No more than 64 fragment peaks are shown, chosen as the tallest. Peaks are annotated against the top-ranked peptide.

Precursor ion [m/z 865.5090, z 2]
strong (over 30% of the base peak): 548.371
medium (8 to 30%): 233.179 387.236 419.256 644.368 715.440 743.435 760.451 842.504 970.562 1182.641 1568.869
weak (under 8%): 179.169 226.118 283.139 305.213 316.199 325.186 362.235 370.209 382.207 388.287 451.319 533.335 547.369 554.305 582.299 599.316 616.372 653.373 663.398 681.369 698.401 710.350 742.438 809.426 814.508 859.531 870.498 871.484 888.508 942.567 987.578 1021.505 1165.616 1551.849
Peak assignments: 451.319 y(1) +K[+304.2071], 548.371 y(2) +P, 663.398 y(3) +D, 760.451 y(4) +P, 888.508 y(5) +Q, 987.578 y(6) +V, 362.235 b(1) +[+304.2071]-G, 419.256 b(2) +G, 644.368 b(4) +PQ, 743.435 b(5) +V, 842.504 b(6) +V, 970.562 b(7) +Q, 1182.641 b(9) +PD, 742.438 y(4)-H2O, 870.498 y(5)-H2O, 871.484 y(5)-NH3, 1165.616 b(9)-NH3, 616.372 a(4), 715.440 a(5), 814.508 a(6), 942.567 a(7), 226.118 internal PQ, 283.139 internal GPQ, 325.186 internal PQV, 382.207 internal GPQV, 305.213 cleaved tag
Match: [+304.2071]-GGPQVVQPDPK[+304.2071]
Conf.: 0.99
Theoretical neutral mass: 1729.0020 Da
Precursor error: +0.9 ppm
Intensity explained: 82%
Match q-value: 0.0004
Order taken from the database: P3-Q4

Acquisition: The biological source of the sample is Mus musculus. Experimental condition: strain: C57BL/6J; genotype: wild type; mixed in run: ages 6, 15, 24 and 30 months. The proteins were cleaved with trypsin. The mass spectrometer was Orbitrap Fusion Lumos.